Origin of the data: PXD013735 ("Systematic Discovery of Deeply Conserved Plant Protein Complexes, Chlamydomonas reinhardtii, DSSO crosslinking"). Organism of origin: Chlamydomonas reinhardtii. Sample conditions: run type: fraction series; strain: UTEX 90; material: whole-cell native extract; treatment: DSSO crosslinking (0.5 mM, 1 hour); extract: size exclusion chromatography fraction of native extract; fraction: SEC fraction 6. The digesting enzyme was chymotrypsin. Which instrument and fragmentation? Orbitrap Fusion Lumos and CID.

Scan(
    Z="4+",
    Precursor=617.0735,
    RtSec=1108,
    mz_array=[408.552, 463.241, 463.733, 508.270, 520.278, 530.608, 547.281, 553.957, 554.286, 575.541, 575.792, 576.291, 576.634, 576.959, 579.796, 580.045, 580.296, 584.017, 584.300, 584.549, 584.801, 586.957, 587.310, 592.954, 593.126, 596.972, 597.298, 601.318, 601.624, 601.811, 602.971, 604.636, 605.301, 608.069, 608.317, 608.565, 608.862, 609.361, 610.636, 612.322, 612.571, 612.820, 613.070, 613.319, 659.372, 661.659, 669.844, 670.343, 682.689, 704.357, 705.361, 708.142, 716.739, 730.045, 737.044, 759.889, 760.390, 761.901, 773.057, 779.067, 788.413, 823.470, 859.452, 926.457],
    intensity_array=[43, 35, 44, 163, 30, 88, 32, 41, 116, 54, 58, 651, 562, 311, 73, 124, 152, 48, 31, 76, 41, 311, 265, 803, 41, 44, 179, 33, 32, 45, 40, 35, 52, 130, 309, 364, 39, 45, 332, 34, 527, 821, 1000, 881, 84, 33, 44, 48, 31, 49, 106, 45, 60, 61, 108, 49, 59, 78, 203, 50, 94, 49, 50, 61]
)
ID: QKVKEQSDLADRHAAEGAKAAEL
Assignment confidence: 90%
Formula: C103H173N33O37; Share of listed intensity explained: 42%; Bonds covered: 8 of 22; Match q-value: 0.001; Protein's organism: Chlamydomonas reinhardtii; Neutral mass: 2464.265 Da
What each peak is:
408.55: y_12(3+)
463.24: b_8-H2O(2+)
463.73: b_8-NH3(2+)
508.27: y_15(3+)
520.28: b_9-NH3(2+)
602.97: b_16(3+)
612.32: y_12(2+)
612.57: precursor-H2O(4+)
612.82: precursor-NH3(4+)
613.07: precursor-NH3(4+)+i
613.32: precursor-NH3(4+)+2i
659.37: y_7
669.84: y_13(2+)
670.34: y_13(2+)+i
705.36: y_14(2+)
737.04: y_21(3+)
759.89: b_13-NH3(2+)
760.39: b_13-NH3(2+)+i
761.90: y_15(2+)
788.41: y_8
859.45: y_9
926.46: b_8-NH3